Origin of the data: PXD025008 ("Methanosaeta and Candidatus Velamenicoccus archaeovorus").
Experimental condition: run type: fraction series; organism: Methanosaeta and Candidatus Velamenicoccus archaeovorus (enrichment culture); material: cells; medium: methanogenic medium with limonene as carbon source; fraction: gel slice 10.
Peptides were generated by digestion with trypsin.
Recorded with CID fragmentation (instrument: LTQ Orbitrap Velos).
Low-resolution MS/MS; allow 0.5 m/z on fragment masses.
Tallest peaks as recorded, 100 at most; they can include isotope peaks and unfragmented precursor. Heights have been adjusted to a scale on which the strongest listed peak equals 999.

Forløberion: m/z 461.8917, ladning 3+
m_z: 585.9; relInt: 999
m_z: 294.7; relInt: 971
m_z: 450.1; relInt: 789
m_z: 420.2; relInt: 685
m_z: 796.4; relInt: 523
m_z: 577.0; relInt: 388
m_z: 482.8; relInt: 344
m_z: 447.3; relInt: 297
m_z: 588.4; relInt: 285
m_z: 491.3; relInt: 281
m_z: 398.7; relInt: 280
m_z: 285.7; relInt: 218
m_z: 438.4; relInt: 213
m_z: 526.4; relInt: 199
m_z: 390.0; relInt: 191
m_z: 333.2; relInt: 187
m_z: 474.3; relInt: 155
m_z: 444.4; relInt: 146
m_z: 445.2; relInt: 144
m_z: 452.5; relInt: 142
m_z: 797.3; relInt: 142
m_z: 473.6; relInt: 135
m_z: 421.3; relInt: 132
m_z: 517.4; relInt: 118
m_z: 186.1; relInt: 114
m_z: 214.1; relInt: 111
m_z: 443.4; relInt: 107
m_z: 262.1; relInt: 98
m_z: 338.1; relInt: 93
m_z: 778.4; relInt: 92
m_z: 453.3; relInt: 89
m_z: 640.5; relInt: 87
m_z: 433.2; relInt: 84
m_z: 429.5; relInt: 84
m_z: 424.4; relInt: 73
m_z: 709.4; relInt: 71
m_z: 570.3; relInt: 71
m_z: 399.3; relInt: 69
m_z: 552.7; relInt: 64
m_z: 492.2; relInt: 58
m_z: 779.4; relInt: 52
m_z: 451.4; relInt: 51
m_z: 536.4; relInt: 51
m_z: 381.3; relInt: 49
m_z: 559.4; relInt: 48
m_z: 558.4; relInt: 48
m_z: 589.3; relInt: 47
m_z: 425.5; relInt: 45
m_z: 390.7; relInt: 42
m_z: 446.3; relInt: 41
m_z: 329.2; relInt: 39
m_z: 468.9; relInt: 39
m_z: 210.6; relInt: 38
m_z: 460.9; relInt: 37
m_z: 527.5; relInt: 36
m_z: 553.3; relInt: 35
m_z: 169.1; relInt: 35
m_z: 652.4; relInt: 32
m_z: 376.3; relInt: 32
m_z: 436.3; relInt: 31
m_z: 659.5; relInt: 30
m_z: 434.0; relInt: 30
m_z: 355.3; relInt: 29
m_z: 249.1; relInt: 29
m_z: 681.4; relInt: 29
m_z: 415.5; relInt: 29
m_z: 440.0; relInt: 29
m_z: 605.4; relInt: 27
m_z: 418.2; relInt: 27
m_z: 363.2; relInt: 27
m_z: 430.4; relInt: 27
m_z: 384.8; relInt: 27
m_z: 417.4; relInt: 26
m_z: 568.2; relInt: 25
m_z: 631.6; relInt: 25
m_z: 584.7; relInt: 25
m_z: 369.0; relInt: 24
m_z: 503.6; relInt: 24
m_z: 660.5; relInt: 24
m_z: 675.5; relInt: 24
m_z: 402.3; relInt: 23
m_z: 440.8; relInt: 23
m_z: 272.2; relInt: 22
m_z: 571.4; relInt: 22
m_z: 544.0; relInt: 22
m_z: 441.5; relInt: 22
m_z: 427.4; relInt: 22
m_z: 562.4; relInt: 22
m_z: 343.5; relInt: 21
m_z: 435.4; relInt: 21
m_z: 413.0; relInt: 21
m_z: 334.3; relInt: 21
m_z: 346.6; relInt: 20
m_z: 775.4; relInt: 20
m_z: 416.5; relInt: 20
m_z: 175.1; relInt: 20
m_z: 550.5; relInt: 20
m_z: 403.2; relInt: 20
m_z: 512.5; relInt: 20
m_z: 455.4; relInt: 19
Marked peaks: 175.1 y1+; 186.1 a2+; 214.1 b2+; 262.1 y2+; 294.7 y6++; 333.2 y3+; 338.1 y7++; 398.7 b8++; 420.2 y4+; 421.3 y4+ isotope; 433.2 b4-NH3+; 438.4 b9-H2O++; 447.3 b9++; 482.8 b10++; 491.3 y5+; 492.2 y5+ isotope; 517.4 b11-H2O++; 526.4 b11++; 570.3 y6-H2O+; 571.4 y6-H2O+ isotope; 577.0 y12-H2O++; 585.9 y12++; 588.4 y6+; 589.3 y6+ isotope; 709.4 b7+; 796.4 b8+; 797.3 b8+ isotope
First choice: NVVHGSDSPASASR - 0.99
Modified residues: none
Matched intensity: 61%
Bonds covered: 8 of 13
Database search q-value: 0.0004
Precursor neutral mass: 1382.653 Da
Order taken from the database: N1-V2, V3-D7